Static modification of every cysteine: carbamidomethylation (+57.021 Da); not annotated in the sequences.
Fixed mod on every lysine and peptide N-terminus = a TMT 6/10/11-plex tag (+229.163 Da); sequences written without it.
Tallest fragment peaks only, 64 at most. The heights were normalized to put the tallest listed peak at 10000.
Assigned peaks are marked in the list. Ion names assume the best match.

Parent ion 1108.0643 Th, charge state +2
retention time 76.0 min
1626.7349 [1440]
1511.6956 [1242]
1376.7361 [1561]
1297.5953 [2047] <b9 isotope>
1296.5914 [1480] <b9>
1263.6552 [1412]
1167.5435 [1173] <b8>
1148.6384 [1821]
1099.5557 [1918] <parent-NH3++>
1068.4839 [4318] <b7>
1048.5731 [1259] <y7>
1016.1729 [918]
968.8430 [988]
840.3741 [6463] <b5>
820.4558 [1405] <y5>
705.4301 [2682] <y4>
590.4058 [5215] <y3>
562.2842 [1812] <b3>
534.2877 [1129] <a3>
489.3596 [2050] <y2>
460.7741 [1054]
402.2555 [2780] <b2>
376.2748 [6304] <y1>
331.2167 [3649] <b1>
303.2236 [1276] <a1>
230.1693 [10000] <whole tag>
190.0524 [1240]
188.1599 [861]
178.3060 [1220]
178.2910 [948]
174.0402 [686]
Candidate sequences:
1. TACYDIDVEVDDTLK, 99%
Formula: C90[13C]8H157N19[15N]2O34S
Bond coverage: 12 of 14

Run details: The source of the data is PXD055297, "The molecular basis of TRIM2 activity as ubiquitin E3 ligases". Organisms in this study: Homo sapiens and Mus musculus. Conditions of this sample: method: TMT isobaric labelling, high pH reversed-phase fractionation, nanoLC-MS/MS DDA; fraction: fraction 7. The protease here was trypsin. Fragmentation was carried out by HCD.